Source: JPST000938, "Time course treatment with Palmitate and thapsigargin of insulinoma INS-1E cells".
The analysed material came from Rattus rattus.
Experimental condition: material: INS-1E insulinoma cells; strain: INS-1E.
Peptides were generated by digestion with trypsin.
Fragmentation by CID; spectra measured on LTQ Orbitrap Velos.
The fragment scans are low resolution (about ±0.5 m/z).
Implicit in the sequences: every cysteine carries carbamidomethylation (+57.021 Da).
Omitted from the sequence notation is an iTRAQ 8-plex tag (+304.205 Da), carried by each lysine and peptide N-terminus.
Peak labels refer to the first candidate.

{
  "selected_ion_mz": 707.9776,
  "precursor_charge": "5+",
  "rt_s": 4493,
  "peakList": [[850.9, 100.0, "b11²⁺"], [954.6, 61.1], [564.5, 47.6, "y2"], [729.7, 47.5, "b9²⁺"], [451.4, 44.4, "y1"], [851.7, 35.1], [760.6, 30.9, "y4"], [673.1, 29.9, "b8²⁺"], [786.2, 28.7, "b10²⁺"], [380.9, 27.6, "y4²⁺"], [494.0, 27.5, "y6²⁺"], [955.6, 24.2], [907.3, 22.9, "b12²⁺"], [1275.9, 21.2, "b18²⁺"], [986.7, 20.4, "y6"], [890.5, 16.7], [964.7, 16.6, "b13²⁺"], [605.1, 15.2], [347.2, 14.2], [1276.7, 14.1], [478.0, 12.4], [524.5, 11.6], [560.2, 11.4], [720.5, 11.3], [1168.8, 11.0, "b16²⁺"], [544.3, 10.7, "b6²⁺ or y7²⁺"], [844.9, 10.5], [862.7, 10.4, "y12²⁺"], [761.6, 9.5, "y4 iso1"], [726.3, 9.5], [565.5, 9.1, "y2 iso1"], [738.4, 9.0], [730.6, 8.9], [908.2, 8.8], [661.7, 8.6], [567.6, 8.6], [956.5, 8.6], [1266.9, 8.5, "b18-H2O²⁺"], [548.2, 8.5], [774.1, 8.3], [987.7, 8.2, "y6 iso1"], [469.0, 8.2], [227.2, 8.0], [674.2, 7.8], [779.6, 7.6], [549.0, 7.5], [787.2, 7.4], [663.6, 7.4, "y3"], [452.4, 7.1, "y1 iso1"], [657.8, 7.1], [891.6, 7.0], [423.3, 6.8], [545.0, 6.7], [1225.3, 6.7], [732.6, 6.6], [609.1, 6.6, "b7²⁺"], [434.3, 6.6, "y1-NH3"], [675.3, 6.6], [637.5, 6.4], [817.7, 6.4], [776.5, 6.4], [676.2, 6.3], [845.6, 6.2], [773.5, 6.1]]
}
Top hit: QHFIQEEQILEIDCTM[+15.9949]LTPEPVLK
Confidence: 0.99
Modifications: oxidation on M16 | Calculated monoisotopic mass: 3534.8564 Da | Precursor mass error: -1.3 ppm | Cleavages seen: 13 of 23 | Protein: Glycine--tRNA ligase (Gars1, Q5I0G4) | Residues whose order the peaks leave open: Q1-E7, C14-M16, L17-T18, P19-E20